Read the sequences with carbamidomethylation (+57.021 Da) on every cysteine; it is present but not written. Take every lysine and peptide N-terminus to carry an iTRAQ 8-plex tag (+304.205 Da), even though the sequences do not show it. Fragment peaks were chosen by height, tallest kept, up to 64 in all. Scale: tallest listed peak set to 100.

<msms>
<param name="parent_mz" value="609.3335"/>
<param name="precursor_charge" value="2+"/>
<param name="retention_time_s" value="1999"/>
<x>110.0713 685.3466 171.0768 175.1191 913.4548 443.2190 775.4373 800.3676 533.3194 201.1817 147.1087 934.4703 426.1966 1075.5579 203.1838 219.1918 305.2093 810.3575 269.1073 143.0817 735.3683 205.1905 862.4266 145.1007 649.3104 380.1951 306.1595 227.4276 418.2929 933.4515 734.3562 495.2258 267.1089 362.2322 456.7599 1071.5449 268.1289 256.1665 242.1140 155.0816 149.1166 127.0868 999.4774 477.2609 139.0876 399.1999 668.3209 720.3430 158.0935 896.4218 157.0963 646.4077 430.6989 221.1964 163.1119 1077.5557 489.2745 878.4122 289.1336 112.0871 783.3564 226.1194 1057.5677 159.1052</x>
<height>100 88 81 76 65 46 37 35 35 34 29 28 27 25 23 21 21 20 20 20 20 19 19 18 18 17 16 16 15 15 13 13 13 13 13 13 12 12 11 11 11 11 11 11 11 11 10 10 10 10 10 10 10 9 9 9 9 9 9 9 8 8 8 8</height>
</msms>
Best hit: IDLEHMR [very strong, 98%]
Modifications: only the fixed ones; Chemical formula: C45[13C]7H88N15[15N]O15S; Calculated mass: 1216.6541 Da; Precursor neutral mass: 1216.652 Da; Order not fixed by the main ion series: none
Peak annotations: 175.1191 y1 | 306.1595 y2 | 443.2190 y3 | 685.3466 y5 | 800.3676 y6 | 418.2929 b1 | 533.3194 b2 | 646.4077 b3 | 775.4373 b4 | 456.7599 b5(2+) | 158.0935 y1-NH3 | 289.1336 y2-NH3 | 426.1966 y3-NH3 | 668.3209 y5-NH3 | 783.3564 y6-NH3 | 380.1951 LEH internal | 110.0713 Imm-H | 112.0871 Imm-R-NH3

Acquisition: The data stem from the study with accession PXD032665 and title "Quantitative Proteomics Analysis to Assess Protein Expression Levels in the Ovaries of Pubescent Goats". Species: Capra hircus. The sample: strain: Anhui white goat; material: ovary; itraq mix: prepubertal and pubertal ovaries. Proteolysis was carried out with trypsin. Acquisition instrument: Q Exactive HF.